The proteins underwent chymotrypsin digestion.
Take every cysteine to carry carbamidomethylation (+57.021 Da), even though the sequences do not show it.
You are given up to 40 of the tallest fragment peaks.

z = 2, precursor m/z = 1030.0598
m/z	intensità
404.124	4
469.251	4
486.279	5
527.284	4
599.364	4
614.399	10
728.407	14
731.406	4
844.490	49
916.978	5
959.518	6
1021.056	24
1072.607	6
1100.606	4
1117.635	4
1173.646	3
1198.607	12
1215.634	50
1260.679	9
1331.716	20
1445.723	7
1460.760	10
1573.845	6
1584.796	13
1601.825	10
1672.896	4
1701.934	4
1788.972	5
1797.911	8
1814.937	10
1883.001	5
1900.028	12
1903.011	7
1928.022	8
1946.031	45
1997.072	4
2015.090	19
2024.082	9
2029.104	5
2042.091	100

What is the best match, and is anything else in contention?
RNSKLEASTIDTERVNLL [confident]

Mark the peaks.
469.251 b4-NH3; 486.279 b4; 599.364 b5; 614.399 y5; 728.407 b6; 844.490 y7; 959.518 y8; 1021.056 precursor-H2O²⁺; 1072.607 y9; 1100.606 b10; 1173.646 y10; 1198.607 b11-NH3; 1215.634 b11; 1260.679 y11; 1331.716 y12; 1445.723 b13; 1460.760 y13; 1573.845 y14; 1584.796 b14-NH3; 1601.825 b14; 1701.934 y15; 1788.972 y16; 1797.911 b16-NH3; 1814.937 b16; 1900.028 a17; 1903.011 y17; 1928.022 b17

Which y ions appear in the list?
y5, y7, y8, y9, y10, y11, y12, y13, y14, y15, y16 and y17.

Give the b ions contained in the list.
b4, b5, b6, b10, b11, b13, b14, b16 and b17.

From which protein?
Cytochrome b-c1 complex subunit 1, mitochondrial (ucr-1, P98080), residues 142 to 159.

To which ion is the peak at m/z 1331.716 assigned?
The ion y12 accounts for m/z 1331.716: the last 12 residues (ASTIDTERVNLL), charge 1+.